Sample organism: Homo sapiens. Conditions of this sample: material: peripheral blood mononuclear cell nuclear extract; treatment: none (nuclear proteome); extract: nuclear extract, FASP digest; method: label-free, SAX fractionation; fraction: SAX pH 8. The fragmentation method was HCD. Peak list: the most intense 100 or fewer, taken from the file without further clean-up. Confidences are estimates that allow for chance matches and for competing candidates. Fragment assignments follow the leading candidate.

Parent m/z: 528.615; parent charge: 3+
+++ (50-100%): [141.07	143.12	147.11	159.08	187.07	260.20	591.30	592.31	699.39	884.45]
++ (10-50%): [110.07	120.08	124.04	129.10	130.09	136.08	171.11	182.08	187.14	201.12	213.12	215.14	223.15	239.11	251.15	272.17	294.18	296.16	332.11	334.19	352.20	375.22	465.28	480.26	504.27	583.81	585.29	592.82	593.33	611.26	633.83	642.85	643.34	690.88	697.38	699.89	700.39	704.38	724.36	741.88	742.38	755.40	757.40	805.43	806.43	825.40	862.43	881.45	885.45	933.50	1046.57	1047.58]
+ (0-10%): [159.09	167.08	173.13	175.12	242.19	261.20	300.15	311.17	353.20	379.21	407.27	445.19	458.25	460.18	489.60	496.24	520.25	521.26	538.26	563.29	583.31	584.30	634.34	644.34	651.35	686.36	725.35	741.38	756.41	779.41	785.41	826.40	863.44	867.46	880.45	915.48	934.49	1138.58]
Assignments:
110.07,imm. H
129.10,y(1)-H2O
130.09,y(1)-NH3
147.11,y(1)
159.08,a(2)
173.13,int. IS-CO
187.07,b(2)
187.14,int. IT-CO
201.12,int. IS
215.14,int. IT
223.15,int. HL-CO
239.11,int. TH
242.19,y(2)-H2O
251.15,int. HL
260.20,y(2)
261.20,y(2) M+1
300.15,b(3)
332.11,int. SED
334.19,int. ITH-H2O
352.20,int. ITH
353.20,int. ITH M+1
375.22,y(3)
379.21,int. HLQ
445.19,int. ISED
458.25,y(8)-H2O 2+
465.28,int. ITHL
504.27,y(4)
520.25,b(5)-H2O
538.26,b(5)
583.31,y(10)-H2O 2+
583.81,y(10)-NH3 2+
591.30,y(5)
592.31,y(10) 2+
633.83,y(11)-H2O 2+
634.34,y(11)-H2O 2+ M+1
642.85,y(11) 2+
643.34,y(11) 2+ M+1
651.35,b(6)
686.36,y(6)-H2O
690.88,y(12)-NH3 2+
699.39,y(12) 2+
699.89,y(12) 2+ M+1
700.39,y(12) 2+ M+2
704.38,y(6)
755.40,y(13)-NH3 2+
779.41,b(7)
805.43,y(7)
806.43,y(7) M+1
862.43,b(8)-H2O
863.44,b(8)-H2O M+1
880.45,b(8)
915.48,y(8)-H2O
933.50,y(8)
934.49,y(8) M+1
1046.57,y(9)
1047.58,y(9) M+1
Shortlist:
#1 GEITHLQTISEDLK | 0.99
PTMs: none
Theoretical neutral mass: 1582.8203 Da
Bond coverage: 12 of 13
Protein match: Protein MTSS 1 (MTSS1, O43312)
Organism: Homo sapiens
Precursor neutral mass: 1582.823 Da